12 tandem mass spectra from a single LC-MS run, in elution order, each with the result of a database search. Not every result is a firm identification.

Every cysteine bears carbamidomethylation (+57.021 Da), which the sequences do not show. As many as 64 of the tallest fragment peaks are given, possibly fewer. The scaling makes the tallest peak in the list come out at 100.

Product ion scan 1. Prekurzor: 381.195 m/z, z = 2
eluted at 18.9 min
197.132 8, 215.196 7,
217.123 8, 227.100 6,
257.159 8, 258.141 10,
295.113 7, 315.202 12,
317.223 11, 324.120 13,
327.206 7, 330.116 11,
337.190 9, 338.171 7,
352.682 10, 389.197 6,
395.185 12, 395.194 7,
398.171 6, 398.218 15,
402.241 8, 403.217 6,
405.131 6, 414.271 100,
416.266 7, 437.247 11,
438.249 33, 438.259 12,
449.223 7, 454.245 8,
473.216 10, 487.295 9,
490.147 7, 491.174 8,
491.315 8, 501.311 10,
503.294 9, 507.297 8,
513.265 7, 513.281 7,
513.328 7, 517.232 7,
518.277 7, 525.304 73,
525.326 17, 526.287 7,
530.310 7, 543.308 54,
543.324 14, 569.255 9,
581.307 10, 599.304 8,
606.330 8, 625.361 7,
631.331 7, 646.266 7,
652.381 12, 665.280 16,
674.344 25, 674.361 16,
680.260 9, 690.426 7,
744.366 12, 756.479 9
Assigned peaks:
- y3+, 317.22
- b3-H2O+, 330.12
- y4+, 414.27
- y5-H2O+, 525.30
- y5-NH3+, 526.29
- y5+, 543.31
- y6+, 674.36
Match: SMEPVAK
Reliability: likely, 70%
Close rivals: something else, unlikely, 30%

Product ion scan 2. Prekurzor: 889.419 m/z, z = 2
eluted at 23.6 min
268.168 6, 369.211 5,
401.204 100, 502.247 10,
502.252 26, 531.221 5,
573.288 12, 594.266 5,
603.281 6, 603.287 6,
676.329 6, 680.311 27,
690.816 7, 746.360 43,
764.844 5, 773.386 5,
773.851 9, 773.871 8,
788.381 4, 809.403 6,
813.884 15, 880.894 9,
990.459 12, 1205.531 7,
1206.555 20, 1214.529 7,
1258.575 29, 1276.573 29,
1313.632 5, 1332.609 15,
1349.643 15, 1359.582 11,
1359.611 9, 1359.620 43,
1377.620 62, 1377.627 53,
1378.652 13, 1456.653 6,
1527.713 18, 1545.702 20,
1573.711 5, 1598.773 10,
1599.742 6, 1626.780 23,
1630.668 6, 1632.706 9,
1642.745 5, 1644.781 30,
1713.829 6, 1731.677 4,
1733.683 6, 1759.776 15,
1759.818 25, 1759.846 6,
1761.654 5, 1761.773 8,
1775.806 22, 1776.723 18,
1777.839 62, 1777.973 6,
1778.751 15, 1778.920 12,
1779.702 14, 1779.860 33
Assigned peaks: none
Match: unassigned

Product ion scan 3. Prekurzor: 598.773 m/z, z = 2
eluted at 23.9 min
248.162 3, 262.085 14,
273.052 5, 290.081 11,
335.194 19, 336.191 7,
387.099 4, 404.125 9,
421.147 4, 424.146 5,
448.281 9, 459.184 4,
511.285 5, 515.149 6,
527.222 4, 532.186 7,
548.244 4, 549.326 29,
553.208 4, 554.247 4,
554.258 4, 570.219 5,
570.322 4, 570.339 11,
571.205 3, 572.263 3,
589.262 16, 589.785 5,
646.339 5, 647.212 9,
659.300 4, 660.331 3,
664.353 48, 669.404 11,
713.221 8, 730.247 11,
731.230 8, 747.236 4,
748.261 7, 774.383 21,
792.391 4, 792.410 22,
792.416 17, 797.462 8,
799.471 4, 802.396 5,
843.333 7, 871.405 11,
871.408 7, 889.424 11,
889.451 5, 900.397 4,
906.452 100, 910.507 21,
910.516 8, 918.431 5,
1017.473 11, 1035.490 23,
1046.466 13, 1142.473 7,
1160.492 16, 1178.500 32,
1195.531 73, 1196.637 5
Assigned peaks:
- y2+, 248.16
- y3+, 335.19
- y4+, 448.28
- y6-H2O+, 646.34
- y6+, 664.35
Match: NTEMGESISTK
Reliability: unlikely, 35%
Close rivals: something else, likely, 65%

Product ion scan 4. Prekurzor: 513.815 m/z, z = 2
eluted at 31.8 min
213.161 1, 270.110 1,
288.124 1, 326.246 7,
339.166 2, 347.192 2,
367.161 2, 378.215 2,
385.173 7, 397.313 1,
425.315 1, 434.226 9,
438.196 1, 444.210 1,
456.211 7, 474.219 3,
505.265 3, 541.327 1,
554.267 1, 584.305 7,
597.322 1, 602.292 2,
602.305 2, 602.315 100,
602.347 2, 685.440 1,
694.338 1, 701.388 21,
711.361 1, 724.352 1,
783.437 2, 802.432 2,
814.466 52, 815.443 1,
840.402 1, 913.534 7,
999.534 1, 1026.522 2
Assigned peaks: none
Match: unknown

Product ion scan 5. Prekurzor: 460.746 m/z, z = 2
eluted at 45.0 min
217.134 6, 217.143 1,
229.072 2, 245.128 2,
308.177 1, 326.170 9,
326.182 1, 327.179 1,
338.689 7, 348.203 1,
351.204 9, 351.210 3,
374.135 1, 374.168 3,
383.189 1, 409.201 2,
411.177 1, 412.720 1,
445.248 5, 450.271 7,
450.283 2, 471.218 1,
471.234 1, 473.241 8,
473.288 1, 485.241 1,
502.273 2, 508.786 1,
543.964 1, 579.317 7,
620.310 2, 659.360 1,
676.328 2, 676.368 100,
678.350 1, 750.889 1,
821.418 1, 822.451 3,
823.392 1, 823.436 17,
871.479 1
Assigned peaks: none
Match: none found

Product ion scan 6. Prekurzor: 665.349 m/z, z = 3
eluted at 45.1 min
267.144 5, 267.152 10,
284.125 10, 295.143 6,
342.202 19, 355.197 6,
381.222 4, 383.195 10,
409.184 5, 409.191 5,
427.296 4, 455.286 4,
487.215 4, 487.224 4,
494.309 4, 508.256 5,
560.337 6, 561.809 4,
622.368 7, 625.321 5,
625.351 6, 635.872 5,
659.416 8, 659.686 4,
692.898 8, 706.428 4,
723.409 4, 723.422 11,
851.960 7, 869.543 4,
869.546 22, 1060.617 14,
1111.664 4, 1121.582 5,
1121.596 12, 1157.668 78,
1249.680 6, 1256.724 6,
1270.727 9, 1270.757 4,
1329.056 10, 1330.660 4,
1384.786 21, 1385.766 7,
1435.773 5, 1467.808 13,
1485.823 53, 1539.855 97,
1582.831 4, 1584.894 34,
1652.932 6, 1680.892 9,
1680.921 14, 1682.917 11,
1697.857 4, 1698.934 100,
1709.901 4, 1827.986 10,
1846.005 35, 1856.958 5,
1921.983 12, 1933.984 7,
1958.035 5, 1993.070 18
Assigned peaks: none
Match: not identified
A peptide near this m/z would explain some peaks: FFNVTNTGDKPLVLSNVK, charge 3, m/z 665.03; its peaks: b2+ 295.14, b3+ 409.18, b4+ 508.26, y5+ 560.34, y8+ 869.55, y13+ 1384.79, y14+ 1485.82, y15+ 1584.89, y16+ 1698.93, y17+ 1846.01

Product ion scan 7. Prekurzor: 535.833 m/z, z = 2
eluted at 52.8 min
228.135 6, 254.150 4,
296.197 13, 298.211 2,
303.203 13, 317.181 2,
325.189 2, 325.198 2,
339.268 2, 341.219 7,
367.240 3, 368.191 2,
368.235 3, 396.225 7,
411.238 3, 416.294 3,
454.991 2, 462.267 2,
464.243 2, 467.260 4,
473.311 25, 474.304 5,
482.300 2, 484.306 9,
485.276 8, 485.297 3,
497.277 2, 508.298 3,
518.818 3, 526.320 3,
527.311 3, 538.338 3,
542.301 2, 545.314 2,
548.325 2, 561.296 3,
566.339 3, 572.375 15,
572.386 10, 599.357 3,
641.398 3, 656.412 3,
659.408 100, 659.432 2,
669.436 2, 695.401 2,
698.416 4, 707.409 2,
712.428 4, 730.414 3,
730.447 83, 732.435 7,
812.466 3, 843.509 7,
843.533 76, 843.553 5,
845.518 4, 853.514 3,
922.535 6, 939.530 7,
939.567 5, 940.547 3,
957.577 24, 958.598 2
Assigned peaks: none
Match: not identified

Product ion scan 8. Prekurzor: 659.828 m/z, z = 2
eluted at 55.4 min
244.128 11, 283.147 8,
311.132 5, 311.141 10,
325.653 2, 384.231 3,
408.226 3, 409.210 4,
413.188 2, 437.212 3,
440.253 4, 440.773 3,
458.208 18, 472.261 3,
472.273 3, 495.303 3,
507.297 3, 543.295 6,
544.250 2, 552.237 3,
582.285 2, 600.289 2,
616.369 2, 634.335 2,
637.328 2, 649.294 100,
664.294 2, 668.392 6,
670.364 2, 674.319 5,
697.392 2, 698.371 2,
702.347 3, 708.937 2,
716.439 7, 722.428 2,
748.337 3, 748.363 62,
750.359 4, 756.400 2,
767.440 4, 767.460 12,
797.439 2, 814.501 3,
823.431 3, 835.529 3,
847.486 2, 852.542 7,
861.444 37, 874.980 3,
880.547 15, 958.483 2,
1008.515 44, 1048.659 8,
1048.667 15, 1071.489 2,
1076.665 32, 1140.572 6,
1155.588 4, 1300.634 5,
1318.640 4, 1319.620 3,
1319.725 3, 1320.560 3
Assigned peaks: none
Match: unassigned

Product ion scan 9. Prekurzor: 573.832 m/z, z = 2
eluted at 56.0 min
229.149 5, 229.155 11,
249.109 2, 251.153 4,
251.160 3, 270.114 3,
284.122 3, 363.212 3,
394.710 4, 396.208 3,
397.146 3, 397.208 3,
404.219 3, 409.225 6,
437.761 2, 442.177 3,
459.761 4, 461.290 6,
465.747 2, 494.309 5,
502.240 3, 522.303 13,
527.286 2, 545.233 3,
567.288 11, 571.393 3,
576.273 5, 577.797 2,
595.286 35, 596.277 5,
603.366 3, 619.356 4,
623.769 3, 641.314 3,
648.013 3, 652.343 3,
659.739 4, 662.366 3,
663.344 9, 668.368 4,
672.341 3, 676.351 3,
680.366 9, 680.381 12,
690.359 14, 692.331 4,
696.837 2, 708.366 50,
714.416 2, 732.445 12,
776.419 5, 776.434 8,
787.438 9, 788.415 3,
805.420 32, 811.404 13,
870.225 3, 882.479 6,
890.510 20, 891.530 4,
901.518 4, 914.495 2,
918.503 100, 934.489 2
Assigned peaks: none
Match: none found

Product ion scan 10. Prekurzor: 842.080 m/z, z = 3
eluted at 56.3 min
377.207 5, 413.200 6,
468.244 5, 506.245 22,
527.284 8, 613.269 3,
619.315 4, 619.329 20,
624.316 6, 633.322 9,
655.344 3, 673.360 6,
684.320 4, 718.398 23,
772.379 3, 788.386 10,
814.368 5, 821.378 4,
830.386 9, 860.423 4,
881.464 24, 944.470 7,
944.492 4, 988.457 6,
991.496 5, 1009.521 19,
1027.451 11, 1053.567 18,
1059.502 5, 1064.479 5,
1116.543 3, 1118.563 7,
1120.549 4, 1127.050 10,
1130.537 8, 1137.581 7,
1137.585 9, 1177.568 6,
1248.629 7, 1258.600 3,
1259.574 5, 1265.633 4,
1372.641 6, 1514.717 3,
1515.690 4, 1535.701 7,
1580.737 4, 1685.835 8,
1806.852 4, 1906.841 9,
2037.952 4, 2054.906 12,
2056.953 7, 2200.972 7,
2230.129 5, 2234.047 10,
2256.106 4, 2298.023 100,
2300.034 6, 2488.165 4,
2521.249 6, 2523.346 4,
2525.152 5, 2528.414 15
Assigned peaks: none
Match: none found

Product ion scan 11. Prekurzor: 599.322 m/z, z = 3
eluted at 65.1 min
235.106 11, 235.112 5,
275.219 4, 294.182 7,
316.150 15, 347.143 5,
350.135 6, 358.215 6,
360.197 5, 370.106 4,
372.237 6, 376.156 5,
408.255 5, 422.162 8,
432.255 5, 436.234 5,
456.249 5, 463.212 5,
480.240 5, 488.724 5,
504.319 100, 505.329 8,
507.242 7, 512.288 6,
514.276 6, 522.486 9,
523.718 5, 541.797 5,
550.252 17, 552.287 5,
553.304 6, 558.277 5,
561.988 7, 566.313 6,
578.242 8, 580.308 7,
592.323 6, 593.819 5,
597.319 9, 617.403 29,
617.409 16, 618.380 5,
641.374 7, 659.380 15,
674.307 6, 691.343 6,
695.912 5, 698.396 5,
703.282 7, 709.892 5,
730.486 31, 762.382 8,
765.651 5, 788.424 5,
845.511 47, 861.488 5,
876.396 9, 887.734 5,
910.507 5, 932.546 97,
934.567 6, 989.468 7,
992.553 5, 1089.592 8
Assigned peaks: none
Match: no peptide assigned

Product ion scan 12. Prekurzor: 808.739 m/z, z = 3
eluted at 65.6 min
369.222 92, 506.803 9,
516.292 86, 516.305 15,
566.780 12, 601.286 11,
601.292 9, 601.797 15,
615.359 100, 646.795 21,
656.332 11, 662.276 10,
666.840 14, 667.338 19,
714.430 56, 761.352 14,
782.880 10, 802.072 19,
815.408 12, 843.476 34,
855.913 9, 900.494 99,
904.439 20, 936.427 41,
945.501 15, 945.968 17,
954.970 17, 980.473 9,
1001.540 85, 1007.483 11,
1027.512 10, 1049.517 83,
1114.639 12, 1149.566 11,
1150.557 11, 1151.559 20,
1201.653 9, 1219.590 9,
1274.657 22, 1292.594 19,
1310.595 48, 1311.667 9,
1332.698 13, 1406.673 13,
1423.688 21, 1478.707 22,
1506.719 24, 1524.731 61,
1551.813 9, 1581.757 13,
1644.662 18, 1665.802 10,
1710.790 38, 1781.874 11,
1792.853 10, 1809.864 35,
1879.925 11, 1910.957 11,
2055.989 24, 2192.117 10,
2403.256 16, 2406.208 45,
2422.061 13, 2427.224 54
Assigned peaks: none
Match: unidentified

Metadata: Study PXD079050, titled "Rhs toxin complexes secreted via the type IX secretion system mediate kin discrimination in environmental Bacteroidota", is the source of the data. The sample was prepared from Chryseobacterium nematophagum. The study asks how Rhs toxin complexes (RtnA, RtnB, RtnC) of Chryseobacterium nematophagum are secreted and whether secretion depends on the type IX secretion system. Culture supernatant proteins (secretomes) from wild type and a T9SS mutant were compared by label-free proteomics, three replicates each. Sample conditions: material: culture supernatant (secreted proteins); time: overnight culture; extract: TCA precipitation. Digestion of the proteins employed trypsin. Data were collected on timsTOF HT.